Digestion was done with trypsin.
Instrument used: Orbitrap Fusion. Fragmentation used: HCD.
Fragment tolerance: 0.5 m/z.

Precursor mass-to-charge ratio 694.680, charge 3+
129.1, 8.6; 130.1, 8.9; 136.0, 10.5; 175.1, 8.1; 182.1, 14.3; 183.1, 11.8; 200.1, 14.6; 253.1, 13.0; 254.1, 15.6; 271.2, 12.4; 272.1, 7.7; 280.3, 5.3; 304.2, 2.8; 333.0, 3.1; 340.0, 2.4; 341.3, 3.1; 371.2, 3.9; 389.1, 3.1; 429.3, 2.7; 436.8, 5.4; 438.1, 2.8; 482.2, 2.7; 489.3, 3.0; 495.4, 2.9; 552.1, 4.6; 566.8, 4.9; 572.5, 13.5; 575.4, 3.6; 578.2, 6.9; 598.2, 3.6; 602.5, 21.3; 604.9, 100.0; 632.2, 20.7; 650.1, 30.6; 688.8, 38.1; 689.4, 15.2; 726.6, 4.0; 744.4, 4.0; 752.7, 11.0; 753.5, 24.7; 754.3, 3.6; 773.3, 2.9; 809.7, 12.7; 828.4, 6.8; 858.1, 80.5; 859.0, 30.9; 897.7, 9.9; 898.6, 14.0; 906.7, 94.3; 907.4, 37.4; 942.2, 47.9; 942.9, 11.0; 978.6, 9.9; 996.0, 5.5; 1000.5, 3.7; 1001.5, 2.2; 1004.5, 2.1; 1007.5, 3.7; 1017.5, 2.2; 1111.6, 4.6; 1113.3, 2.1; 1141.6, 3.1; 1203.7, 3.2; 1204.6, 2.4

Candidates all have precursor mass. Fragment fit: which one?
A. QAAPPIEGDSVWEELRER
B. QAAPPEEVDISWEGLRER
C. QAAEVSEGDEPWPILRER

Option A: QAAPPIEGDSVWEELRER.

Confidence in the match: confident, 99%
Assigned peaks:
* 604.9 = y15^3
* 906.7 = y15^2
* 858.1 = y14^2
* 942.2 = y16^2
* 602.5 = y9^2
* 254.1 = b3-NH3
* 689.4 = b7-H2O
* 200.1 = b2
* 182.1 = b2-H2O
* 572.5 = y14^3
* 253.1 = b3-H2O
* 809.7 = y13^2
* 271.2 = b3
* 752.7 = y12^2
* 897.7 = y15-H2O^2
* 175.1 = y1
* 578.2 = b6
* 1000.5 = y7-NH3
* 1203.7 = y9
* 304.2 = y2
* 1204.6 = y9 M+1
* 1001.5 = y7-NH3 M+1
* 1017.5 = y7